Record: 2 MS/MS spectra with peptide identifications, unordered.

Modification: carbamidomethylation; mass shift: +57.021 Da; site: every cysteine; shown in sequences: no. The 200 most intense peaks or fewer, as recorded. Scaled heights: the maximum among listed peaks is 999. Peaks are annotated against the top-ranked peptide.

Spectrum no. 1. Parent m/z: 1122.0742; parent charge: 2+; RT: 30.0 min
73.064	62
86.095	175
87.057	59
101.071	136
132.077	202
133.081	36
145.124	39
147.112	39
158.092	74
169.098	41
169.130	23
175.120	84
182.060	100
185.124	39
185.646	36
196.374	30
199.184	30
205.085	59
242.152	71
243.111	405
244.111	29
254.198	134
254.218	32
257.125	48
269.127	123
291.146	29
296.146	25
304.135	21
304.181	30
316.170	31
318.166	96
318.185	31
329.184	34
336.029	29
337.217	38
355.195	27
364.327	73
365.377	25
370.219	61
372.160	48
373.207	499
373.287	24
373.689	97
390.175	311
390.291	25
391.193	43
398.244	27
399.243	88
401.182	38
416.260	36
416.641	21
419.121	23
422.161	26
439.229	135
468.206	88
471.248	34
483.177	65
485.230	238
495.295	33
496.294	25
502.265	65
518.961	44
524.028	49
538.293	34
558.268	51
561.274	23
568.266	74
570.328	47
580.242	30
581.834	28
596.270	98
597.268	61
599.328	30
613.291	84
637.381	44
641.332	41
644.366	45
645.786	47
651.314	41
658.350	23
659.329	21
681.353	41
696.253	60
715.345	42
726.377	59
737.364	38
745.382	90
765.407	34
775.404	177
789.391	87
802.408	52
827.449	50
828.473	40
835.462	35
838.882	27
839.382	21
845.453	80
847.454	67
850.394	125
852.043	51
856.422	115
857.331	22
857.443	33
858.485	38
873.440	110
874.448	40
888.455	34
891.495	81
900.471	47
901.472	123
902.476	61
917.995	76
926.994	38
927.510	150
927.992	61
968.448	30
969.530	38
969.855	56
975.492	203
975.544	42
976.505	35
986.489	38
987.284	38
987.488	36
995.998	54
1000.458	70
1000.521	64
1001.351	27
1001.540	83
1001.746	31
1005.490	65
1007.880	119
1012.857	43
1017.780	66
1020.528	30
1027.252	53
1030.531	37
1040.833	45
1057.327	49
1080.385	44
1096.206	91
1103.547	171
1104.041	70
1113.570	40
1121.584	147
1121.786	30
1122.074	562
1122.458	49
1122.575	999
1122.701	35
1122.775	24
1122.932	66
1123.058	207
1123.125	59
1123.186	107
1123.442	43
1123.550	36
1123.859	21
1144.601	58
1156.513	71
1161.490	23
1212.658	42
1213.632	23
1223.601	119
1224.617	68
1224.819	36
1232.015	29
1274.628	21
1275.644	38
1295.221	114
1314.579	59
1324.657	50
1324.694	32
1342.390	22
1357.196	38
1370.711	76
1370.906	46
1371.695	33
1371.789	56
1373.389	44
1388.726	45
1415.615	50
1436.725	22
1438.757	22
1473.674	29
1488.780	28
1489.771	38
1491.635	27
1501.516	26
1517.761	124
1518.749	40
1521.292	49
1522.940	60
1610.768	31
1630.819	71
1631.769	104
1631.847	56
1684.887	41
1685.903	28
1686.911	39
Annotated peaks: 147.11 is y1 +K, 373.21 is y3 +PE, 789.39 is y7, 888.46 is y8 +V, 975.49 is y9 +S, 1223.60 is y11 +TF, 1370.71 is y12 +F, 1517.76 is y13 +F, 1630.82 is y14 +L, 242.15 is b3 +AGL, 613.29 is b6 +QNE, 726.38 is b7 +L, 873.44 is b8 +F, 1020.53 is b9 +F, 355.20 is y3-H2O, 485.23 is y4-NH3, 596.27 is b6-NH3, 856.42 is b8-NH3, 1103.55 is b10-H2O, 1436.73 is b13-H2O, 1610.77 is b15-H2O, 101.07 is a2, 845.45 is a8, 86.10 is immonium L/I, 597.27 is b6-NH3 isotope, 874.45 is b8 isotope
What it could be:
#1 AGLQNELFFTFSVSSIEPEK: fairly high, 90%
Share of listed intensity explained: 20%
Source protein: Zona pellucida binding protein (ZPBP, A0A3Q2GWC0)
Protein positions: 356-375
Order taken from the database: A1-L3, Q4-E6, T10-F11, S14-E17, P18-E19

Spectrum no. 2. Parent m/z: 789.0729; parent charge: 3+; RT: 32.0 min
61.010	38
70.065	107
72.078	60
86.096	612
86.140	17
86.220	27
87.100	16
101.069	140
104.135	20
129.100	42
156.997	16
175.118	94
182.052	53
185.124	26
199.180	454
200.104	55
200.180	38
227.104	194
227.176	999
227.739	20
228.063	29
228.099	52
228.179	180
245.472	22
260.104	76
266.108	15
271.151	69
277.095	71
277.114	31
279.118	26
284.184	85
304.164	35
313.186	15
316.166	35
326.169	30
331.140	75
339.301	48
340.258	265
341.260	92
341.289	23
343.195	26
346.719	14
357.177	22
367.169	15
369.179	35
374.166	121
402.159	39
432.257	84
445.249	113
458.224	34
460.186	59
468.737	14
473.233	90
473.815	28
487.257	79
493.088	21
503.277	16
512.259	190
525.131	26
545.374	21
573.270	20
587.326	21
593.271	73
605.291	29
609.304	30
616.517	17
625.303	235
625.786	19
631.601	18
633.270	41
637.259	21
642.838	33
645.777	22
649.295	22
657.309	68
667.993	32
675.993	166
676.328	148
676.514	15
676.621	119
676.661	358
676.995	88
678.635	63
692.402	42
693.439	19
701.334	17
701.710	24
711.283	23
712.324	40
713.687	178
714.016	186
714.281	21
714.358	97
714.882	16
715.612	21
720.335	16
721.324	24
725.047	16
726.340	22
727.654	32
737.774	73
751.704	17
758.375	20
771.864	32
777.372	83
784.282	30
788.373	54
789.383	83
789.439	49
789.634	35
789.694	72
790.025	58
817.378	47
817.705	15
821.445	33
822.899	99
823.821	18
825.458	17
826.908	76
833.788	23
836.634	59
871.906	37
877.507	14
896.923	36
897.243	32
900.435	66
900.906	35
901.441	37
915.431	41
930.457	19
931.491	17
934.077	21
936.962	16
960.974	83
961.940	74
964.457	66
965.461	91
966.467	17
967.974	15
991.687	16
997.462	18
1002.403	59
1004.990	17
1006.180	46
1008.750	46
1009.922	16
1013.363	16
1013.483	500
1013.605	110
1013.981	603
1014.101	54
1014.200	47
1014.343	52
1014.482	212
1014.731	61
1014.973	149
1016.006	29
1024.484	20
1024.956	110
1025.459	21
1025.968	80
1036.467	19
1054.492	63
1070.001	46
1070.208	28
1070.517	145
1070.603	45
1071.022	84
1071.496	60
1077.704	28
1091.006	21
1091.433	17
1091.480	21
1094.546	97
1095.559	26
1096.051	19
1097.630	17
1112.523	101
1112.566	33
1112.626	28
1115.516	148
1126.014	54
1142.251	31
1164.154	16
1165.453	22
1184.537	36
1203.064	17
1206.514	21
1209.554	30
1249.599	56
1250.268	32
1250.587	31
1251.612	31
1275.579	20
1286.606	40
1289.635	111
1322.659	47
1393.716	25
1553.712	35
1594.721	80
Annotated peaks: 175.12 is y1 +R, 304.16 is y2 +E, 432.26 is y3 +K, 692.40 is y5 +FL, 821.45 is y6 +E, 468.74 is y7^2+ +D, 512.26 is y8^2+ +S, 1094.55 is y9 +A, 1209.55 is y10 +D, 605.29 is y10^2+, 1322.66 is y11 +L, 1393.72 is y12 +A, 1553.71 is y13 +C, 777.37 is y13^2+, 826.91 is y14^2+ +V, 900.44 is y15^2+ +F, 1013.48 is y17^2+ +PE, 675.99 is y17^3+, 713.69 is y18^3+ +I, 227.18 is b2 +LI, 340.26 is b3 +I, 199.18 is a2, 227.10 is int PE, 260.10 is int VC, 460.19 is int CALD, 487.26 is int IPEF, 633.27 is int PEFVC, 70.07 is immonium P, 72.08 is immonium V, 86.10 is immonium L/I, 87.10 is immonium L/I isotope, 341.26 is b3 isotope, 676.33 is y17^3+ isotope, 714.02 is y18^3+ isotope, 1013.98 is y17^2+ isotope
What it could be:
#1 LIIPEFVCALDASDEFLKER: high, 99%
Share of listed intensity explained: 43%
Source protein: Adenylate kinase 7 (AK7, A0A5F5PQX6)
Protein positions: 513-532
Order taken from the database: P4-E5, F16-L17

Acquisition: The material is from Equus caballus. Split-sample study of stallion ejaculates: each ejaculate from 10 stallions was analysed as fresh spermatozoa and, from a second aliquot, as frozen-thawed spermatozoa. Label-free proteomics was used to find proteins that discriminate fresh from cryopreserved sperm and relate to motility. Sperm proteins digested with trypsin; peptides separated on an AdvanceBio Peptide Mapping C18 column (65 min acetonitrile gradient) and analysed on an Agilent Q-TOF in positive ESI with auto MS/MS, label-free. Protein digestion was performed with trypsin. The method of fragmentation was CID.